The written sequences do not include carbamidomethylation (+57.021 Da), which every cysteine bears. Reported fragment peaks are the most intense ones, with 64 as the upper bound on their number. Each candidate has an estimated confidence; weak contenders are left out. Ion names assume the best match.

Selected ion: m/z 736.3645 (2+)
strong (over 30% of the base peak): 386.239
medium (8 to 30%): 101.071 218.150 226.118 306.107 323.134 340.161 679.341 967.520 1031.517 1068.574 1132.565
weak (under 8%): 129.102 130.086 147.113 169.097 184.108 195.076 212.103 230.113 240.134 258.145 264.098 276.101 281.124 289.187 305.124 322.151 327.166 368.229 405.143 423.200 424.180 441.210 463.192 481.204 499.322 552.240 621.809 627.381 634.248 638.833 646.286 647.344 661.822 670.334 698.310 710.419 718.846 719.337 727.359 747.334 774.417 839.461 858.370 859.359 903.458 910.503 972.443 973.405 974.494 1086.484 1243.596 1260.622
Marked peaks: 147.113 = y1 +K; 218.150 = y2 +A; 289.187 = y3 +A; 386.239 = y4 +P; 499.322 = y5 +I; 627.381 = y6 +Q; 774.417 = y7 +M[+15.9949]; 903.458 = y8 +E; 974.494 = y9 +A; 1031.517 = y10 +G; 1132.565 = y11 +T; 1260.622 = y12 +Q; 679.341 = y13 2+ +P; 212.103 = b2 +NP; 340.161 = b3 +Q; 441.210 = b4 +T; 698.310 = b7 +GAE; 973.405 = b9 +M[+15.9949]Q; 1086.484 = b10 +I; 129.102 = y1-H2O; 130.086 = y1-NH3; 368.229 = y4-H2O; 710.419 = y7-CH4SO; 839.461 = y8-CH4SO; 910.503 = y9-CH4SO; 967.520 = y10-CH4SO; 1243.596 = y12-NH3; 621.809 = y12-H2O 2+; 647.344 = y13-CH4SO 2+; 670.334 = y13-H2O 2+; 195.076 = b2-NH3; 322.151 = b3-H2O; 323.134 = b3-NH3; 423.200 = b4-H2O; 424.180 = b4-NH3; 481.204 = b5-NH3; 552.240 = b6-NH3; 184.108 = a2; 727.359 = parent-H2O 2+; 169.097 = internal PA; 226.118 = internal PQ; 230.113 = internal QT; 240.134 = internal PAA; 276.101 = internal M[+15.9949]Q; 327.166 = internal PQT; 405.143 = internal EM[+15.9949]Q; 101.071 = imm Q
Interpretation: NPQTGAEM[+15.9949]QIPAAK [0.99]
Elemental formula: C61H102N18O22S | Explained intensity: 85% | Precursor neutral mass: 1470.714 Da | Order not shown by the fragments: none

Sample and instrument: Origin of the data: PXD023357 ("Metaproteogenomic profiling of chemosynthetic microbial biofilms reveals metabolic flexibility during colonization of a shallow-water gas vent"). Sample details: organism: microbial mat metagenome (Epsilon- and Gammaproteobacteria); material: filamentous microbial biofilm; setting: shallow-water marine gas vent, about 3 m depth; extract: total protein, Laemmli buffer and urea, in-gel trypsin digest; method: label-free nanoLC-MS/MS, C18, Q Exactive HF, data-dependent acquisition. Enzyme: trypsin.